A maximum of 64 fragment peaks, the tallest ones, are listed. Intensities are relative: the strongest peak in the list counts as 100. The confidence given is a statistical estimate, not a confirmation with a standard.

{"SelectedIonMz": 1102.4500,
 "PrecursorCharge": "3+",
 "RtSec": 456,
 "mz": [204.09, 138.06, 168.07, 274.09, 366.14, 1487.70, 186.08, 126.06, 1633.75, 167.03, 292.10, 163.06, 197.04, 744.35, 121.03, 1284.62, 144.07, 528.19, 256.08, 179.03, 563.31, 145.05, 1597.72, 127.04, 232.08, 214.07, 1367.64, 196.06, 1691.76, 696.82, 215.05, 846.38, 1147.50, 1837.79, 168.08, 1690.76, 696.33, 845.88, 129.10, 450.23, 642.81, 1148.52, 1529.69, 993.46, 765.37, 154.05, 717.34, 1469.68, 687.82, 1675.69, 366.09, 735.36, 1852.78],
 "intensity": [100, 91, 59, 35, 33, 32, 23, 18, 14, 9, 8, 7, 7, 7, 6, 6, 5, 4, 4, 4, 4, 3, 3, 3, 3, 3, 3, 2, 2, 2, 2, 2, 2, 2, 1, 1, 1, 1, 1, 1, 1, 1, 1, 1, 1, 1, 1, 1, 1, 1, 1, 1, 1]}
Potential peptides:
#1 YKN[+2018.7084]NSDISSTR as its M+2 isotope: probable
Modifications: an N-glycan of composition HexNAc3Hex6Fuc1NeuAc1 on N3
Molecular formula: C129H211N21O78
Calculated mass: 3302.3190 Da
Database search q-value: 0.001
Neutral mass: 3304.328 Da (M+2 peak)
Residues whose order the peaks leave open: Y1-K2, S5-D6, S8-R11
Ions assigned:
ion	m/z
HexNAc fragment oxonium	138.06
HexNAc fragment oxonium	144.07
HexNAc-2H2O oxonium	168.07
HexNAc-H2O oxonium	186.08
HexNAc oxonium	204.09
NeuAc-H2O oxonium	274.09
NeuAc oxonium	292.10
HexHexNAc oxonium	366.14
y4	450.23
Hex2HexNAc oxonium	528.19
y5	563.31
Y0^2	642.81
Y1^2	744.35
y7	765.37
Y2^2	845.88
Y2^2 13C	846.38
y9	993.46
Y0	1284.62
Y1	1487.70
Y1+Fuc	1633.75
Y2	1690.76
Y2 13C	1691.76

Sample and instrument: This one is from Homo sapiens. Experimental condition: material: serum; clinical group: HLA-conferred type 1 diabetes risk. Enzymatic digestion was performed using trypsin. MS instrument: Q Exactive HF | fragmentation: HCD.